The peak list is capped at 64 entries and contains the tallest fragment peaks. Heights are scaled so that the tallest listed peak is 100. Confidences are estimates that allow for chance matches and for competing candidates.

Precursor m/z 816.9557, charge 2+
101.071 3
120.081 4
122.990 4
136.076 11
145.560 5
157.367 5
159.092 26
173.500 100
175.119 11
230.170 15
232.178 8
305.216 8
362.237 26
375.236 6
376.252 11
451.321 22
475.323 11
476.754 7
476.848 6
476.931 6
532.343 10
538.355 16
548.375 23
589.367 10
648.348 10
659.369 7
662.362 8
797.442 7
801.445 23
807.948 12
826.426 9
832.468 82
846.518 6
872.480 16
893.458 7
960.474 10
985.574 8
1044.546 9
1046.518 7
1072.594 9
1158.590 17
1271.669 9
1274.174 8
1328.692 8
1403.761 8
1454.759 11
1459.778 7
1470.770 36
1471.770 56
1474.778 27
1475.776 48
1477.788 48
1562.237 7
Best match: [TMTpro]-GLGGPDAISWISR, confident
Formula: C67[13C]7H118N18[15N]2O21
Error: +0.8 ppm
Taxon: Mus musculus
Neutral mass: 1631.897 Da
Residues the ladder does not order: P5-D6, I11-S12
Annotated peaks:
175.119 → y1
375.236 → y3
648.348 → y5
832.468 → y7
1044.546 → y9
1158.590 → y11
1271.669 → y12
362.237 → b1
475.323 → b2
532.343 → b3
589.367 → b4
801.445 → b6
872.480 → b7
985.574 → b8
1072.594 → b9
807.948 → prec-H2O++
159.092 → immonium W
305.216 → whole tag

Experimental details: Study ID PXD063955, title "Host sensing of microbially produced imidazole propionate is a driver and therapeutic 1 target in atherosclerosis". Taxon: Mus musculus. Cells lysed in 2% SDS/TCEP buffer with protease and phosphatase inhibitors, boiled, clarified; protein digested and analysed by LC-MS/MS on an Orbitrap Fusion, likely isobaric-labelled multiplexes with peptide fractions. Proteolytic enzyme: trypsin. Recorded with HCD fragmentation (instrument: Orbitrap Fusion).